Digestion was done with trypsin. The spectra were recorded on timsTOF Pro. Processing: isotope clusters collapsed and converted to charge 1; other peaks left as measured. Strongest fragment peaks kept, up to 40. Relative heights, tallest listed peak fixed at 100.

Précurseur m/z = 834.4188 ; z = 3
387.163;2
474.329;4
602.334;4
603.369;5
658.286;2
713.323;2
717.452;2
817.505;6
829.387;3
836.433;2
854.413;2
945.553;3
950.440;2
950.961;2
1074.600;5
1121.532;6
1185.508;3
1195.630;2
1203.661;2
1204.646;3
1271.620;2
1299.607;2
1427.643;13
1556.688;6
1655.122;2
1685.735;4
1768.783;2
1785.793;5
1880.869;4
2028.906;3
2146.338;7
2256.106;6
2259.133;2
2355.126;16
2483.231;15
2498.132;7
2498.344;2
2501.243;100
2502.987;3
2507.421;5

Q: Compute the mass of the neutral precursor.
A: 2500.235 Da, where the mass equals 3 times (m/z − 1.00728).

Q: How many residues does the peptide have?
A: Peptide length = 21 residues.

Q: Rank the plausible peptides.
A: IMGSQSHLSDEIEEQTLEK(hib)IK
Estimated probability: 90%

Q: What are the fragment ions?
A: [(2501.243, "precursor"), (2355.126, "b20"), (1427.643, "b13"), (1556.688, "b14"), (1121.532, "b19^2"), (817.505, "y6"), (1074.600, "y8"), (603.369, "y4"), (1785.793, "b16"), (1880.869, "b17-H2O"), (474.329, "y3"), (602.334, "y9^2"), (945.553, "y7"), (1185.508, "b11"), (854.413, "b8"), (1768.783, "b16-NH3"), (1203.661, "y9")]

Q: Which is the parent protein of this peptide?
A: V-type proton ATPase subunit G 3 (Atp6v1g3, Q8BMC1), residues 62 to 82.